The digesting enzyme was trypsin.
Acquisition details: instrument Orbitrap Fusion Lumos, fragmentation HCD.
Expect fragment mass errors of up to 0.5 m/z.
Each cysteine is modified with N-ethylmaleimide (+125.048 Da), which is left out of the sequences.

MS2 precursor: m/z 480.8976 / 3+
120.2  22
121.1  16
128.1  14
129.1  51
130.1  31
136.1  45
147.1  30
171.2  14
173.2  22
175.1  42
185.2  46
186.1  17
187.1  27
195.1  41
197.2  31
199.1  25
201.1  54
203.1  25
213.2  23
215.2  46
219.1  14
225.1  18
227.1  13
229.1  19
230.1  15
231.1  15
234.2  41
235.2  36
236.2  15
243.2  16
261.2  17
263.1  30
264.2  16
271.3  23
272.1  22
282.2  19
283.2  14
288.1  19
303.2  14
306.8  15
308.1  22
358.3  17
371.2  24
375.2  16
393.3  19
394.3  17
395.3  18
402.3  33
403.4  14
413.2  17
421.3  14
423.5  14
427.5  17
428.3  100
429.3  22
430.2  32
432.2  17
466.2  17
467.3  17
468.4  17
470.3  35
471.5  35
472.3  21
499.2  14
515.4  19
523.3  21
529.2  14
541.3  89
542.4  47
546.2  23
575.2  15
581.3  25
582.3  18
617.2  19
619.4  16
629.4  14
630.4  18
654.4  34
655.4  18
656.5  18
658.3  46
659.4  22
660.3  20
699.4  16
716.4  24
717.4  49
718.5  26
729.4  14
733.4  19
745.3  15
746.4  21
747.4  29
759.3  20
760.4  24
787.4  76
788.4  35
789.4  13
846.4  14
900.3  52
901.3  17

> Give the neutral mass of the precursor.
1439.671 Da. Working: subtract the proton mass 1.00728 from the m/z, then multiply by 3.

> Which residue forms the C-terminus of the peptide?
K, lysine.

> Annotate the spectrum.
y1 (147.1), y2 (234.2), y3 (371.2), y4 (428.3), y5 (541.3), y6 (654.4), b4 (430.2), b5 (658.3), b6 (787.4), b7 (900.3), y1-H2O (129.1), y5-H2O (523.3), b4-NH3 (413.2), y4 isotope (429.3), y6 isotope (655.4), b5 isotope (659.4), b6 isotope (788.4), b7 isotope (901.3)

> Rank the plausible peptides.
#1 KGDECELLGHSK (confidence 0.99)

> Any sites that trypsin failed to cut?
1 missed, following K1.

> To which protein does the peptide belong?
Elongation factor Tu, mitochondrial (TUFM, P49411, Homo sapiens), residues 289 to 300.

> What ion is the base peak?
The peak at m/z 428.3 comes from y4, that is, the last 4 residues (GHSK), charge 1+.